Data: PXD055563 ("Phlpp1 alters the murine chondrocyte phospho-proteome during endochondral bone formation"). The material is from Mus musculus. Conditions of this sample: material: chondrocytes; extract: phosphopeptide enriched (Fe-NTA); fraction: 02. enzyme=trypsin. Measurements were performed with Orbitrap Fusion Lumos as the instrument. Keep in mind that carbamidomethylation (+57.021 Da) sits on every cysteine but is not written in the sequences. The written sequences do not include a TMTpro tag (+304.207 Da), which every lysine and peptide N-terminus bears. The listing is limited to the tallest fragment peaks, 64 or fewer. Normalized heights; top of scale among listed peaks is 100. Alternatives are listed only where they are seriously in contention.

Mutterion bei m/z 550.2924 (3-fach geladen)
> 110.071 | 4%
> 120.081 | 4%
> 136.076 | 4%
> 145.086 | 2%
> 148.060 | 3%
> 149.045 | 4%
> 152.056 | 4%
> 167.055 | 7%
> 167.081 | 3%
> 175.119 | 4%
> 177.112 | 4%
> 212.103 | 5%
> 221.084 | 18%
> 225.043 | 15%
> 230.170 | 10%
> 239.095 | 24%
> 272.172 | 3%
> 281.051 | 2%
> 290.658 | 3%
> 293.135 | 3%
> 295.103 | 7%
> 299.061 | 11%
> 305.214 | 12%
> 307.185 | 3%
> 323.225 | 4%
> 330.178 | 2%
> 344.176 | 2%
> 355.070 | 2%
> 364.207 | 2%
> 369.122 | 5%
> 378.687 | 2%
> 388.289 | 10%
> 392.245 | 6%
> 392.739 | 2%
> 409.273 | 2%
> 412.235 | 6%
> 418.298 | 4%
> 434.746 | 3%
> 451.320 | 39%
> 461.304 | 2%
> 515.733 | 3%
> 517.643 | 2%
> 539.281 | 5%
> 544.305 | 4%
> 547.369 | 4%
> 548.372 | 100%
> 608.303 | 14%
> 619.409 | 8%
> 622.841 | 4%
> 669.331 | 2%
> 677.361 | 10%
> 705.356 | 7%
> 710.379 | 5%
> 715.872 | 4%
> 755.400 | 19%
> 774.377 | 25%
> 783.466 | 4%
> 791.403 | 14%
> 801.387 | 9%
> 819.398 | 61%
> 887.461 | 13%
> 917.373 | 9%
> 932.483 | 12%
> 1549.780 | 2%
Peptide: SM(ox)S(ph)PNLAPK
ID confidence: almost certain
Elemental formula: C56[13C]14H120N13[15N]4O23PS | Matched intensity: 47% | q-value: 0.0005 | From protein: Pre-mRNA cleavage complex 2 protein Pcf11 (Pcf11, G3X9Z4) | Location: 510-518 | Protein's organism: Mus musculus | Neutral mass: 1647.855 Da | Residues the ladder does not order: S3-N5
Peak assignments:
212.103: int. PN
305.214: tag ion
392.245: b1
451.320: y1
539.281: b2
548.372: y2
608.303: b3-H3PO4
619.409: y3
705.356: b4-H3PO4
819.398: b5-H3PO4
917.373: b5
932.483: b6-H3PO4